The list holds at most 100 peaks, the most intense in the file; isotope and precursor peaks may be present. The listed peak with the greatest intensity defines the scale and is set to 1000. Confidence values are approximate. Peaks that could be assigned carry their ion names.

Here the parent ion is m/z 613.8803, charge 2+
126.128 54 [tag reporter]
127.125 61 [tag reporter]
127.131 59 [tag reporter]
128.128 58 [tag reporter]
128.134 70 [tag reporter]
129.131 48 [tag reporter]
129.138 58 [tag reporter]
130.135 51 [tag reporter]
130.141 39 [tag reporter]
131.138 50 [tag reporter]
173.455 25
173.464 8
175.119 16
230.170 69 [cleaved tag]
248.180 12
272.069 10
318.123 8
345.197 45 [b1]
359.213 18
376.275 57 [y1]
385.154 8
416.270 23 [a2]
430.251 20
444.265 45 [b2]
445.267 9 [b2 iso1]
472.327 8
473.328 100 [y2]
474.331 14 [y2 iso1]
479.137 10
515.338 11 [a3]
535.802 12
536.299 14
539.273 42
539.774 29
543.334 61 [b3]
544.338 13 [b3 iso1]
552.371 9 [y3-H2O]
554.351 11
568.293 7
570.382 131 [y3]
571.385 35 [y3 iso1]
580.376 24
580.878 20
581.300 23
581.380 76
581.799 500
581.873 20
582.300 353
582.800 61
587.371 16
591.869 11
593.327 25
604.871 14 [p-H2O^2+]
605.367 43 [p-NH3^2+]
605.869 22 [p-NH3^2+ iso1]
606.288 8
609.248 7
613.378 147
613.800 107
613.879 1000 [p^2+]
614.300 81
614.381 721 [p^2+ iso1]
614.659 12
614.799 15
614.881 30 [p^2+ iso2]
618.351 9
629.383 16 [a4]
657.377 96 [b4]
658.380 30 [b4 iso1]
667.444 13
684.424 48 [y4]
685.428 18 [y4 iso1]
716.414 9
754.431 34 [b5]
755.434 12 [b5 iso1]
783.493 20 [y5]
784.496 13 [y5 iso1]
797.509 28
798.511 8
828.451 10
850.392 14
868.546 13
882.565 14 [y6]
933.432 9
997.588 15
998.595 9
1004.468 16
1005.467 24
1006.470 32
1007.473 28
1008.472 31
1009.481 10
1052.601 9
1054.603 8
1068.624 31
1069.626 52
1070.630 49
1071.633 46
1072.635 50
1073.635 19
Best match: [TMT6plex]-DVVNPPK[TMT6plex]
How sure: 0.99
Next best: none
PTMs: a TMT 6/10/11-plex tag on the N-terminus and a TMT 6/10/11-plex tag on K7; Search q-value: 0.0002; Observed mass: 1225.746 Da; Order not fixed by the main ion series: none

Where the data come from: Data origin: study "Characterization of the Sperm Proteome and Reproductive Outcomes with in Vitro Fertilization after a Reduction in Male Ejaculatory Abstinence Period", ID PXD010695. Sample origin: Homo sapiens. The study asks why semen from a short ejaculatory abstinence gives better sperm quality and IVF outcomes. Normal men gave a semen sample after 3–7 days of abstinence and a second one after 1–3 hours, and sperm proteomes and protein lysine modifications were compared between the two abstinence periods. The sample: material: sperm from semen; clinical group: normal. Proteolytic enzyme: trypsin. Instrument: Orbitrap Fusion (fragmentation by HCD).